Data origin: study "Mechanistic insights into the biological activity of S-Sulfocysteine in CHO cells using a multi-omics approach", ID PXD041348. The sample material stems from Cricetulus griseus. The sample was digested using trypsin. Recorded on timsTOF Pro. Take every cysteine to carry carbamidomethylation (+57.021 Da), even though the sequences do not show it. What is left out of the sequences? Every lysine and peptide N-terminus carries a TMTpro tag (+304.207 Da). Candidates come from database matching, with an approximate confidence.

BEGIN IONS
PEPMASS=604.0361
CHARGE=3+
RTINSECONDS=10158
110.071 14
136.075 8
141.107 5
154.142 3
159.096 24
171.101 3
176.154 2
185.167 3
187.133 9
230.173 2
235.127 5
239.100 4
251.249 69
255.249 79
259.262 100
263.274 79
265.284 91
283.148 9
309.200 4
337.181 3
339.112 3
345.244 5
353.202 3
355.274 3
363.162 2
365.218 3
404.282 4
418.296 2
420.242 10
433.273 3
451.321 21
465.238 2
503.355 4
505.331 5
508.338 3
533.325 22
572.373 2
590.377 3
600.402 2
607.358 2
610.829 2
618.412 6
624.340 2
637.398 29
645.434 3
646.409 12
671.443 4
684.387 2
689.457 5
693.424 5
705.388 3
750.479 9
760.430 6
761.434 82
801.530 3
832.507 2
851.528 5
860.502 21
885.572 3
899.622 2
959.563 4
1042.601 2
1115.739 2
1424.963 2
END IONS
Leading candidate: DLIDVVTLWK
ID confidence: 99%
Modifications: only the fixed ones
Chemical formula: C73[13C]14H142N14[15N]4O22
Precursor mass error: -1.8 ppm
Intensity explained: 28%
Neutral mass: 1809.086 Da
Residues whose order the peaks leave open: none
Annotated peaks: 420.242 -> b1; 451.321 -> y1; 505.331 -> a2; 533.325 -> b2; 618.412 -> a3; 637.398 -> y2; 646.409 -> b3; 750.479 -> y3; 761.434 -> b4; 832.507 -> a5; 851.528 -> y4; 860.502 -> b5; 959.563 -> b6; 1042.601 -> b7-H2O